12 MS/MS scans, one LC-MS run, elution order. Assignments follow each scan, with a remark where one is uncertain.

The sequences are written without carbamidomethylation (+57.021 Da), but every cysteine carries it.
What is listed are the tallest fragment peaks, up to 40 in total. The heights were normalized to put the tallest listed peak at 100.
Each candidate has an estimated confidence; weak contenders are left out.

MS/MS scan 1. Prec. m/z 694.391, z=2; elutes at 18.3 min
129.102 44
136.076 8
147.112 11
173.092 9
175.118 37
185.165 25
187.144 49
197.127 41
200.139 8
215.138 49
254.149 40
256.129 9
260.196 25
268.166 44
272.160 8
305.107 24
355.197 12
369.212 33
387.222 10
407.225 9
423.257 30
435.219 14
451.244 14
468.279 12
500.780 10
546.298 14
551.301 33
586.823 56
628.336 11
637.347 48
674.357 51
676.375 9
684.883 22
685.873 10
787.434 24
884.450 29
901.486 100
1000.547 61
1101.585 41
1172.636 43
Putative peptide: ITATVNIQENKR as its M+1 isotope
Probability: 0.99
Share of listed intensity explained: 79%
Explained peaks:
129.102 44 unassigned
136.076 8 unassigned
147.112 11 unassigned
173.092 9 internal TA
175.118 37 y1
185.165 25 unassigned
187.144 49 a2
197.127 41 b2-H2O
200.139 8 unassigned
215.138 49 b2
254.149 40 internal ATV-H2O
256.129 9 unassigned
260.196 25 unassigned
268.166 44 b3-H2O
272.160 8 internal ATV
305.107 24 unassigned
355.197 12 unassigned
369.212 33 b4-H2O
387.222 10 b4
407.225 9 unassigned
423.257 30 unassigned
435.219 14 unassigned
451.244 14 y7²⁺
468.279 12 b5-H2O
500.780 10 y8²⁺
546.298 14 y4
551.301 33 y9²⁺
586.823 56 y10²⁺
628.336 11 y11-H2O²⁺
637.347 48 y11²⁺
674.357 51 y5
676.375 9 unassigned
684.883 22 parent-H2O²⁺
685.873 10 unassigned
787.434 24 y6
884.450 29 y7-NH3
901.486 100 y7
1000.547 61 y8
1101.585 41 y9
1172.636 43 y10

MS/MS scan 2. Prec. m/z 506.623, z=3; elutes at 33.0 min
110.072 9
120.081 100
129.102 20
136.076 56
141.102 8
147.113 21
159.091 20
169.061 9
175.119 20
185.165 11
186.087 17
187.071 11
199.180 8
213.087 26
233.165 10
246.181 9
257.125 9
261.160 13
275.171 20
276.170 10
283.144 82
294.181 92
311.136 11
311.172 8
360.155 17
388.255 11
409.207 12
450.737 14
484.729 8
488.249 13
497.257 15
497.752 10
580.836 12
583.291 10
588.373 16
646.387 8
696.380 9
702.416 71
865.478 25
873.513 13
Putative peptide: ANAVSSLGGITELKR as its M+2 isotope
Probability: 0.90
Share of listed intensity explained: 10%
Explained peaks:
110.072 9 unassigned
120.081 100 unassigned
129.102 20 unassigned
136.076 56 unassigned
141.102 8 unassigned
147.113 21 unassigned
159.091 20 unassigned
169.061 9 b2-NH3
175.119 20 y1
185.165 11 unassigned
186.087 17 b2
187.071 11 unassigned
199.180 8 unassigned
213.087 26 unassigned
233.165 10 unassigned
246.181 9 unassigned
257.125 9 b3
261.160 13 unassigned
275.171 20 unassigned
276.170 10 unassigned
283.144 82 unassigned
294.181 92 unassigned
311.136 11 unassigned
311.172 8 unassigned
360.155 17 unassigned
388.255 11 unassigned
409.207 12 unassigned
450.737 14 unassigned
484.729 8 unassigned
488.249 13 unassigned
497.257 15 unassigned
497.752 10 unassigned
580.836 12 y11²⁺
583.291 10 unassigned
588.373 16 unassigned
646.387 8 y5
696.380 9 unassigned
702.416 71 unassigned
865.478 25 unassigned
873.513 13 y8

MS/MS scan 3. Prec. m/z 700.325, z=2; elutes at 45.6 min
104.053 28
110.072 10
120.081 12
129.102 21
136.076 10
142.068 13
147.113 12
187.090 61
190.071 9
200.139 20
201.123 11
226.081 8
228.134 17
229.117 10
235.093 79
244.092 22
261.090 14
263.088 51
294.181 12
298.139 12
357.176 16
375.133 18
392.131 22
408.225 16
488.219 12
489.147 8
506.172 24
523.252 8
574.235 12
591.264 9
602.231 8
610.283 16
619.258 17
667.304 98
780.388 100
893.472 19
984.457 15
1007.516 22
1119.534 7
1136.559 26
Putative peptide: MMENIIGSDNFK as its M+1 isotope
Probability: 0.99
Share of listed intensity explained: 82%
Explained peaks:
104.053 28 immonium M
110.072 10 unassigned
120.081 12 immonium F
129.102 21 y1-H2O
136.076 10 unassigned
142.068 13 unassigned
147.113 12 y1
187.090 61 unassigned
190.071 9 unassigned
200.139 20 internal NI-CO
201.123 11 unassigned
226.081 8 internal EN-H2O
228.134 17 internal NI
229.117 10 unassigned
235.093 79 a2
244.092 22 internal EN
261.090 14 internal ME
263.088 51 b2
294.181 12 y2
298.139 12 unassigned
357.176 16 internal ENI
375.133 18 internal MEN
392.131 22 b3
408.225 16 y3
488.219 12 internal MENI
489.147 8 b4-NH3
506.172 24 b4
523.252 8 y4
574.235 12 unassigned
591.264 9 a5
602.231 8 b5-NH3
610.283 16 y5
619.258 17 b5
667.304 98 y6
780.388 100 y7
893.472 19 y8
984.457 15 unassigned
1007.516 22 y9
1119.534 7 y10-NH3
1136.559 26 y10

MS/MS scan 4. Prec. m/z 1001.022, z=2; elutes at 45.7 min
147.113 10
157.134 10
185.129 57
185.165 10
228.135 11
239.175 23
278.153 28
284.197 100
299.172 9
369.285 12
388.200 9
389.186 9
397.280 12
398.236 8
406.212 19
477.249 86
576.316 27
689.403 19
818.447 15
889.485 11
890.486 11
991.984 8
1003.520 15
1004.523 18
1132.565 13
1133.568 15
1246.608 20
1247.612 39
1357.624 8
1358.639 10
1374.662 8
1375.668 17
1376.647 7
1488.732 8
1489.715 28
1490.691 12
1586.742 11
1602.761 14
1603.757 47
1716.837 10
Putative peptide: LAVINNQNENAELVAQMK as its M+2 isotope
Probability: 0.95
Share of listed intensity explained: 83%
Explained peaks:
147.113 10 y1
157.134 10 a2
185.129 57 b2
185.165 10 unassigned
228.135 11 internal IN
239.175 23 unassigned
278.153 28 y2
284.197 100 b3
299.172 9 internal VAQ
369.285 12 a4
388.200 9 y3-H2O
389.186 9 y3-NH3
397.280 12 b4
398.236 8 internal AVIN
406.212 19 y3
477.249 86 y4
576.316 27 y5
689.403 19 y6
818.447 15 y7
889.485 11 y8
890.486 11 y8 M+1
991.984 8 unassigned
1003.520 15 y9
1004.523 18 y9 M+1
1132.565 13 y10
1133.568 15 y10 M+1
1246.608 20 y11
1247.612 39 y11 M+1
1357.624 8 unassigned
1358.639 10 unassigned
1374.662 8 y12
1375.668 17 y12 M+1
1376.647 7 unassigned
1488.732 8 unassigned
1489.715 28 unassigned
1490.691 12 unassigned
1586.742 11 unassigned
1602.761 14 y14
1603.757 47 y14 M+1
1716.837 10 unassigned

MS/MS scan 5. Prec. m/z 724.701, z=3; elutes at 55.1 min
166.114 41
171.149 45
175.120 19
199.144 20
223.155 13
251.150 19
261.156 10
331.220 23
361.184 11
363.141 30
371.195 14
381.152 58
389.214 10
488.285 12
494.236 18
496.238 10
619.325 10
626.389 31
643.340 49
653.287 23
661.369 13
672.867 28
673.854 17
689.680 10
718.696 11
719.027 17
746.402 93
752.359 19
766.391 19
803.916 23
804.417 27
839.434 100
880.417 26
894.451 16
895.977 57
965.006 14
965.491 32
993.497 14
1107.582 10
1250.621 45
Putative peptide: NEHLADFPSPVYELIDRR as its M+1 isotope
Probability: 0.90
Share of listed intensity explained: 59%
Explained peaks:
166.114 41 y2²⁺
171.149 45 unassigned
175.120 19 y1
199.144 20 unassigned
223.155 13 internal HL-CO
251.150 19 internal HL
261.156 10 unassigned
331.220 23 y2
361.184 11 unassigned
363.141 30 b3-H2O
371.195 14 unassigned
381.152 58 b3
389.214 10 unassigned
488.285 12 unassigned
494.236 18 b4
496.238 10 unassigned
619.325 10 unassigned
626.389 31 unassigned
643.340 49 y16³⁺
653.287 23 unassigned
661.369 13 unassigned
672.867 28 y11²⁺
673.854 17 unassigned
689.680 10 unassigned
718.696 11 parent-NH3³⁺
719.027 17 parent-NH3³⁺ M+1
746.402 93 y12²⁺
752.359 19 unassigned
766.391 19 unassigned
803.916 23 y13²⁺
804.417 27 y13²⁺ M+1
839.434 100 y14²⁺
880.417 26 unassigned
894.451 16 unassigned
895.977 57 y15²⁺
965.006 14 unassigned
965.491 32 unassigned
993.497 14 unassigned
1107.582 10 unassigned
1250.621 45 unassigned

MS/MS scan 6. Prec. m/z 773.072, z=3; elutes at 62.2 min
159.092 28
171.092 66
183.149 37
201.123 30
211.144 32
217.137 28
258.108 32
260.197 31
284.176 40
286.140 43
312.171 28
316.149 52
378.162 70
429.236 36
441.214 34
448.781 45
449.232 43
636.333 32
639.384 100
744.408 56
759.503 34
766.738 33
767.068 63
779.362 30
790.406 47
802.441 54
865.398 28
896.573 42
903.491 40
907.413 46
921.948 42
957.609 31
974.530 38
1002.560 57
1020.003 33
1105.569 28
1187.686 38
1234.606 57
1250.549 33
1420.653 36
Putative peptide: RYSEELELDDAVHTAILTLK as its M+1 isotope
Probability: 0.80
Explained peaks:
159.092 28 unassigned
171.092 66 unassigned
183.149 37 unassigned
201.123 30 unassigned
211.144 32 unassigned
217.137 28 unassigned
258.108 32 unassigned
260.197 31 y2
284.176 40 unassigned
286.140 43 internal DAV
312.171 28 unassigned
316.149 52 unassigned
378.162 70 unassigned
429.236 36 unassigned
441.214 34 unassigned
448.781 45 y8²⁺
449.232 43 unassigned
636.333 32 unassigned
639.384 100 unassigned
744.408 56 unassigned
759.503 34 y7
766.738 33 parent-H2O³⁺
767.068 63 parent-NH3³⁺
779.362 30 b13²⁺
790.406 47 unassigned
802.441 54 unassigned
865.398 28 b15²⁺
896.573 42 unassigned
903.491 40 unassigned
907.413 46 b7
921.948 42 b16²⁺
957.609 31 unassigned
974.530 38 unassigned
1002.560 57 unassigned
1020.003 33 b18-H2O²⁺
1105.569 28 unassigned
1187.686 38 unassigned
1234.606 57 unassigned
1250.549 33 b10
1420.653 36 b12

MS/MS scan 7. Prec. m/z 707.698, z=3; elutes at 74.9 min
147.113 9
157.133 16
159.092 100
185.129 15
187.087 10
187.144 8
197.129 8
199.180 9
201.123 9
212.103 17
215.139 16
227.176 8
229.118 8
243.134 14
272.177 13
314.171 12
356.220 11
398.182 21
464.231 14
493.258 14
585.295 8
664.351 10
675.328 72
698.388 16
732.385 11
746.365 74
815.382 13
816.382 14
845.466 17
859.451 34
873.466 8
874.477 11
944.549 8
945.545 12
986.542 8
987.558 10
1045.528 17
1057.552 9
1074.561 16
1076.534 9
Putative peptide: NNKLDLFASAWIAPNWMK as its M+2 isotope
Probability: 0.99
Share of listed intensity explained: 65%
Explained peaks:
147.113 9 y1
157.133 16 internal IA-CO
159.092 100 immonium W
185.129 15 internal IA
187.087 10 unassigned
187.144 8 unassigned
197.129 8 unassigned
199.180 9 unassigned
201.123 9 internal LD-CO
212.103 17 internal PN
215.139 16 unassigned
227.176 8 unassigned
229.118 8 internal LD
243.134 14 unassigned
272.177 13 unassigned
314.171 12 unassigned
356.220 11 unassigned
398.182 21 internal PNW
464.231 14 y3
493.258 14 b9-H2O²⁺
585.295 8 b5
664.351 10 unassigned
675.328 72 y5
698.388 16 b6
732.385 11 unassigned
746.365 74 y6
815.382 13 unassigned
816.382 14 unassigned
845.466 17 unassigned
859.451 34 y7
873.466 8 unassigned
874.477 11 unassigned
944.549 8 unassigned
945.545 12 unassigned
986.542 8 unassigned
987.558 10 unassigned
1045.528 17 y8
1057.552 9 unassigned
1074.561 16 b10
1076.534 9 unassigned

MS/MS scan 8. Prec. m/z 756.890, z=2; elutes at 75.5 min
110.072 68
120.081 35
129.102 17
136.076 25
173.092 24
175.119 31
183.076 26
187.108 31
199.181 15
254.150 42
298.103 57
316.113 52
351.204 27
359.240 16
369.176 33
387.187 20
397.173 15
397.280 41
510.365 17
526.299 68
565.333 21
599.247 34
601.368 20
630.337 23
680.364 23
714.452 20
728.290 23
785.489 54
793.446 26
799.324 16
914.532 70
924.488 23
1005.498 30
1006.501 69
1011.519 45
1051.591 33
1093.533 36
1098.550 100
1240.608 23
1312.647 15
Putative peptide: GTIFSPMFPNPFR as its M+2 isotope
Probability: 0.50
Explained peaks:
110.072 68 unassigned
120.081 35 immonium F
129.102 17 unassigned
136.076 25 unassigned
173.092 24 unassigned
175.119 31 y1
183.076 26 unassigned
187.108 31 unassigned
199.181 15 unassigned
254.150 42 b3-H2O
298.103 57 unassigned
316.113 52 unassigned
351.204 27 unassigned
359.240 16 unassigned
369.176 33 unassigned
387.187 20 unassigned
397.173 15 unassigned
397.280 41 unassigned
510.365 17 unassigned
526.299 68 unassigned
565.333 21 unassigned
599.247 34 unassigned
601.368 20 unassigned
630.337 23 y5
680.364 23 unassigned
714.452 20 unassigned
728.290 23 unassigned
785.489 54 unassigned
793.446 26 unassigned
799.324 16 unassigned
914.532 70 unassigned
924.488 23 unassigned
1005.498 30 y8
1006.501 69 y8 M+1
1011.519 45 unassigned
1051.591 33 unassigned
1093.533 36 unassigned
1098.550 100 unassigned
1240.608 23 unassigned
1312.647 15 unassigned

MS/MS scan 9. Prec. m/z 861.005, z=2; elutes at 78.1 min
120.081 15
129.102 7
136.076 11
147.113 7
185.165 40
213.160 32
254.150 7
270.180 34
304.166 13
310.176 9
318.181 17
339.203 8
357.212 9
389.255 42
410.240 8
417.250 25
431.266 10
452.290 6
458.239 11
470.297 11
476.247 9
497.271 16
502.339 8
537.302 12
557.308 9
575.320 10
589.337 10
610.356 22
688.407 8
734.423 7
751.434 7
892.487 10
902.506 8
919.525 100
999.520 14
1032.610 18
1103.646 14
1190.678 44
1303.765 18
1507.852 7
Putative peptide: LVGFISAIPATLNIYK as its M+1 isotope
Probability: 0.99
Share of listed intensity explained: 78%
Explained peaks:
120.081 15 immonium F
129.102 7 y1-H2O
136.076 11 immonium Y
147.113 7 y1
185.165 40 a2
213.160 32 b2
254.150 7 unassigned
270.180 34 b3
304.166 13 internal VGF
310.176 9 y2
318.181 17 internal GFI
339.203 8 unassigned
357.212 9 unassigned
389.255 42 a4
410.240 8 unassigned
417.250 25 b4
431.266 10 unassigned
452.290 6 unassigned
458.239 11 unassigned
470.297 11 unassigned
476.247 9 unassigned
497.271 16 internal PATLN
502.339 8 unassigned
537.302 12 y4
557.308 9 unassigned
575.320 10 unassigned
589.337 10 unassigned
610.356 22 internal PATLNI
688.407 8 b7
734.423 7 unassigned
751.434 7 y6
892.487 10 unassigned
902.506 8 y8-NH3
919.525 100 y8
999.520 14 unassigned
1032.610 18 y9
1103.646 14 y10
1190.678 44 y11
1303.765 18 y12
1507.852 7 y14

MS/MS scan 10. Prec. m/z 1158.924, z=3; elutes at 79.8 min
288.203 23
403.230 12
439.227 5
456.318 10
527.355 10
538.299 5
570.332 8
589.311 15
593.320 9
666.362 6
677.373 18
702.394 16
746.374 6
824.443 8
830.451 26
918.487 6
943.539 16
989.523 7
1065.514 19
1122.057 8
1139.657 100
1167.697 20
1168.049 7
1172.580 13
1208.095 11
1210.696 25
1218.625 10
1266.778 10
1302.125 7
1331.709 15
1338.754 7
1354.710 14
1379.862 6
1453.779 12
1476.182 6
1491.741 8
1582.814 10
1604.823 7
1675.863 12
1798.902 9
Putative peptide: VVAWHPEVATQLCLASEEDQAPVIQLWDLR as its M+1 isotope
Probability: 0.99
Share of listed intensity explained: 69%
Explained peaks:
288.203 23 y2
403.230 12 y3
439.227 5 unassigned
456.318 10 unassigned
527.355 10 unassigned
538.299 5 unassigned
570.332 8 y9²⁺
589.311 15 y4
593.320 9 b5
666.362 6 b12²⁺
677.373 18 unassigned
702.394 16 y5
746.374 6 b13²⁺
824.443 8 unassigned
830.451 26 y6
918.487 6 b8
943.539 16 y7
989.523 7 b9
1065.514 19 unassigned
1122.057 8 unassigned
1139.657 100 y9
1167.697 20 unassigned
1168.049 7 b21²⁺
1172.580 13 unassigned
1208.095 11 unassigned
1210.696 25 y10
1218.625 10 b11
1266.778 10 unassigned
1302.125 7 unassigned
1331.709 15 b12
1338.754 7 y11
1354.710 14 unassigned
1379.862 6 unassigned
1453.779 12 y12
1476.182 6 unassigned
1491.741 8 b13
1582.814 10 y13
1604.823 7 b14
1675.863 12 b15
1798.902 9 y15

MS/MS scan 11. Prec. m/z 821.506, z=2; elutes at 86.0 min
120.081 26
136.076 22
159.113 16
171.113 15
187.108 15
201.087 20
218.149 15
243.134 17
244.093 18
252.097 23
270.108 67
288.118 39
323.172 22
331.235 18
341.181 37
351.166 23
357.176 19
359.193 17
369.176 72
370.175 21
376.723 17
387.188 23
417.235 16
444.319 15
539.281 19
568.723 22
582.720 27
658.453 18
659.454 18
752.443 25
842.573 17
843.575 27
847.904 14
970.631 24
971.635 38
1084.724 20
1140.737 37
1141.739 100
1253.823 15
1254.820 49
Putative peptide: EASVLGLQAITLLLAK as its M+2 isotope
Probability: 0.99
Share of listed intensity explained: 61%
Explained peaks:
120.081 26 unassigned
136.076 22 unassigned
159.113 16 unassigned
171.113 15 unassigned
187.108 15 unassigned
201.087 20 b2
218.149 15 y2
243.134 17 unassigned
244.093 18 unassigned
252.097 23 unassigned
270.108 67 b3-H2O
288.118 39 b3
323.172 22 unassigned
331.235 18 y3
341.181 37 unassigned
351.166 23 unassigned
357.176 19 unassigned
359.193 17 a4
369.176 72 b4-H2O
370.175 21 unassigned
376.723 17 unassigned
387.188 23 b4
417.235 16 unassigned
444.319 15 y4
539.281 19 b6-H2O
568.723 22 unassigned
582.720 27 unassigned
658.453 18 y6
659.454 18 y6 M+1
752.443 25 unassigned
842.573 17 y8
843.575 27 y8 M+1
847.904 14 unassigned
970.631 24 y9
971.635 38 y9 M+1
1084.724 20 unassigned
1140.737 37 y11
1141.739 100 y11 M+1
1253.823 15 y12
1254.820 49 y12 M+1

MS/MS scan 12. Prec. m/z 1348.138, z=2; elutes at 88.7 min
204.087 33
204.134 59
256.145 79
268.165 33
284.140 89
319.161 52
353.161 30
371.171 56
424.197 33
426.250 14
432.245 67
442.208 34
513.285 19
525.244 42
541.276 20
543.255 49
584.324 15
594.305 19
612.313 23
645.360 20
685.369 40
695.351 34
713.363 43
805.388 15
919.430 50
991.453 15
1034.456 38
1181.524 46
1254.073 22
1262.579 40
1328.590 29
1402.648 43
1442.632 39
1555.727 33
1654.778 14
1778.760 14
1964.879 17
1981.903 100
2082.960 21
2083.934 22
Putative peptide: GLPWSATPDDVLNFFDNCNVLDGK as its M+1 isotope
Probability: 0.90
Share of listed intensity explained: 85%
Explained peaks:
204.087 33 unassigned
204.134 59 y2
256.145 79 internal PW-CO
268.165 33 b3
284.140 89 internal PW
319.161 52 y3
353.161 30 internal PWS-H2O
371.171 56 internal PWS
424.197 33 unassigned
426.250 14 unassigned
432.245 67 y4
442.208 34 internal PWSA
513.285 19 a5
525.244 42 unassigned
541.276 20 b5
543.255 49 internal PWSAT
584.324 15 unassigned
594.305 19 b6-H2O
612.313 23 b6
645.360 20 y6
685.369 40 a7
695.351 34 b7-H2O
713.363 43 b7
805.388 15 y7
919.430 50 y8
991.453 15 y17²⁺
1034.456 38 y9
1181.524 46 y10
1254.073 22 y22-NH3²⁺
1262.579 40 y22²⁺
1328.590 29 y11
1402.648 43 unassigned
1442.632 39 y12
1555.727 33 y13
1654.778 14 y14
1778.760 14 unassigned
1964.879 17 y17-NH3
1981.903 100 y17
2082.960 21 y18
2083.934 22 unassigned

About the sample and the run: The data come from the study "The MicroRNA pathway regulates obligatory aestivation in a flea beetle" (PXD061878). The sample was obtained from Psylliodes chrysocephalus. The sample: material: whole body, adult females (pool of 4). Enzymatic digestion was performed using trypsin. Peptides were fragmented with HCD and the spectra were recorded on Q Exactive.